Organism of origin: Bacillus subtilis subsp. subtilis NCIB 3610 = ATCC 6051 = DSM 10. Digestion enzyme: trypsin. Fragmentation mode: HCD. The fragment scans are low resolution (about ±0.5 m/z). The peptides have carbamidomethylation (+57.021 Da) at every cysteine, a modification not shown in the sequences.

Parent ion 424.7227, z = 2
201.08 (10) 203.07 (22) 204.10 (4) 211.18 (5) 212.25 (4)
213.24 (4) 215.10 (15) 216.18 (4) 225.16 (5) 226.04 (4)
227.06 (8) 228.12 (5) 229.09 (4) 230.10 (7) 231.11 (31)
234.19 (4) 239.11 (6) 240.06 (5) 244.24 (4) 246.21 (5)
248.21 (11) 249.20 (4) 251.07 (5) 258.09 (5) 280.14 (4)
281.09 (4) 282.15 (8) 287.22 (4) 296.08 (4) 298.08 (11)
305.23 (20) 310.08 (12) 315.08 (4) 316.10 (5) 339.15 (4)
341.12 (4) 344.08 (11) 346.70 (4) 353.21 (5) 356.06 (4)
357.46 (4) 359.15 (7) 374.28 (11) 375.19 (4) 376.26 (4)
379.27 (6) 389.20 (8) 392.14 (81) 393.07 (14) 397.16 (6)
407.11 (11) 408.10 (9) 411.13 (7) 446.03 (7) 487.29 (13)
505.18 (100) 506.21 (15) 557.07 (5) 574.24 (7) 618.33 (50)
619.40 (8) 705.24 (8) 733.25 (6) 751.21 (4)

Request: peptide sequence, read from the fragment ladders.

The 2+ precursor ion, m/z 424.7227, has neutral mass 847.431 Da.

The y series is read from the C-terminus and starts from water plus a proton (19.018):
y2 248.21: +229.19 = a gap that fits D + N, or K/Q + T (order open)
y3 305.23: +57.02 = G
y4 392.14: +86.91 = S
y5 505.18: +113.04 = L/I
y6 618.33: +113.15 = L/I
Gap between the last y ion and the whole peptide (MH+): 230.11 = a gap that fits D + D, or E + T, or M + V (order open)

b ladder (N-terminus first), start = proton (1.007):
b2 231.11: +230.10 = a gap that fits D + D, or E + T, or M + V (order open)
b3 344.08: +112.97 = L/I

These singly charged ions give only part of the sequence: [gap 230.10]LLSG[gap 229.19]. Mass does not tell L from I, so L stands for either.

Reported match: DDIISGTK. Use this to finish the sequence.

Gap 230.10 -> DD (230.054)
Gap 229.19 -> TK (229.143)
Peptide mass: 847.429 Da (calculated).

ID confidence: confident, 99%
Fragment assignments: 505.18 = y5, 392.14 = y4, 618.33 = y6, 231.11 = b2, 203.07 = a2, 305.23 = y3, 506.21 = y5 13C, 393.07 = y4 13C, 487.29 = y5-H2O, 248.21 = y2, 344.08 = b3, 619.40 = y6 13C, 230.10 = y2-H2O, 316.10 = a3